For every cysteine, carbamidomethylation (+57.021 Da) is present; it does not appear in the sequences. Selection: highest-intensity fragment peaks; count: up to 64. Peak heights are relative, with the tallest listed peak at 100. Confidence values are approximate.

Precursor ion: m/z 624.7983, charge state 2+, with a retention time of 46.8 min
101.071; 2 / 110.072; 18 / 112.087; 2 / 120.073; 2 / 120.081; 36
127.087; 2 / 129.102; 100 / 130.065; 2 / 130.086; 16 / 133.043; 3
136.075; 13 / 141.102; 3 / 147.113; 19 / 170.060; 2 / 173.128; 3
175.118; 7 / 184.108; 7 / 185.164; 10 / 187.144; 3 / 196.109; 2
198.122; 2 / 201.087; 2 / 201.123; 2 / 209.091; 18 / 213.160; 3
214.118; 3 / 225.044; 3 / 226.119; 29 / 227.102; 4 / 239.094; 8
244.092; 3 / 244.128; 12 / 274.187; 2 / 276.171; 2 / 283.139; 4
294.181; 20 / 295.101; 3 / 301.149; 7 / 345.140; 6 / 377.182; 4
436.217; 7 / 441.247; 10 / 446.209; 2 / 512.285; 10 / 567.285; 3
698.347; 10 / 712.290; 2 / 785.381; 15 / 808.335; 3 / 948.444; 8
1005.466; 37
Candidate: DKGYSGEAFFK
Confidence: 99%
PTMs: none | Mass error: -0.2 ppm | Bond coverage: 9 of 10 | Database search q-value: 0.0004 | Source protein: Uncharacterized protein (DPMN_105037, A0A9D4HGB3) | Residues: 123-133
Explained peaks: 120.08 is imm(F), 129.10 is y1-H2O, 130.09 is y1-NH3, 136.08 is imm(Y), 147.11 is y1, 201.09 is internal EA, 226.12 is b2-H2O, 227.10 is b2-NH3, 244.13 is b2, 276.17 is y2-H2O, 283.14 is b3-H2O, 294.18 is y2, 301.15 is b3, 345.14 is internal SGEA, 436.22 is internal KGYS, 441.25 is y3, 512.29 is y4, 567.29 is y10++, 698.35 is y6, 785.38 is y7, 948.44 is y8, 1005.47 is y9

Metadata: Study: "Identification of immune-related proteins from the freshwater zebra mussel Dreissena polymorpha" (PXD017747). The sample analysed here came from Dreissena polymorpha. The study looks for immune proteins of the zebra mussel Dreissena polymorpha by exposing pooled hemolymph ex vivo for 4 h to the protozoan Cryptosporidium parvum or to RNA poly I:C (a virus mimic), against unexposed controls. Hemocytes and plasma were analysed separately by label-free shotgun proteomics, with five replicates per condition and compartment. Protease used: trypsin. Spectra from Q Exactive HF.